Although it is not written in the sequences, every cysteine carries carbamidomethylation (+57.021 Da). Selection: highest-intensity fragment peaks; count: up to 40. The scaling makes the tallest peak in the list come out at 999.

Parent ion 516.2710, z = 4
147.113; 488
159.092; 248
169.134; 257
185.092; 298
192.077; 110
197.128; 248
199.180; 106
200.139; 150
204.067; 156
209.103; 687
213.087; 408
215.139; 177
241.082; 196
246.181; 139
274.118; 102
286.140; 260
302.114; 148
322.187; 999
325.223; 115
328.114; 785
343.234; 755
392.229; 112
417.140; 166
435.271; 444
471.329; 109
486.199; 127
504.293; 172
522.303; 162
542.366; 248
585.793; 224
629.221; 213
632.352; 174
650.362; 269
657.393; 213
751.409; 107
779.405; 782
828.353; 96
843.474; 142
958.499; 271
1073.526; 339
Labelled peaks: 147.113: y1 | 246.181: y2 | 343.234: y3 | 471.329: y4 | 542.366: y5 | 657.393: y6 | 843.474: y7 | 958.499: y8 | 1073.526: y9 | 585.793: y10++ | 209.103: b2 | 322.187: b3 | 435.271: b4 | 522.303: b5 | 650.362: b6 | 779.405: b7 | 325.223: y3-H2O | 504.293: b5-H2O | 632.352: b6-H2O | 751.409: a7 | 169.134: int PV-CO | 185.092: int PD-CO | 197.128: int PV | 200.139: int AK | 213.087: int PD | 274.118: int DW-CO | 302.114: int DW | 328.114: int PDD | 417.140: int DDW | 629.221: int PDDWD | 159.092: imm(W)
Suggested sequence: AHLLSQEIPDDWDAKPVK
Certainty: secure
Chemical formula: C93H144N24O29
Matched intensity: 88%
Bond coverage: 16 of 17
Neutral mass: 2061.055 Da

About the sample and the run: Enzymatic digestion was performed using trypsin. Instrument of acquisition: Q Exactive.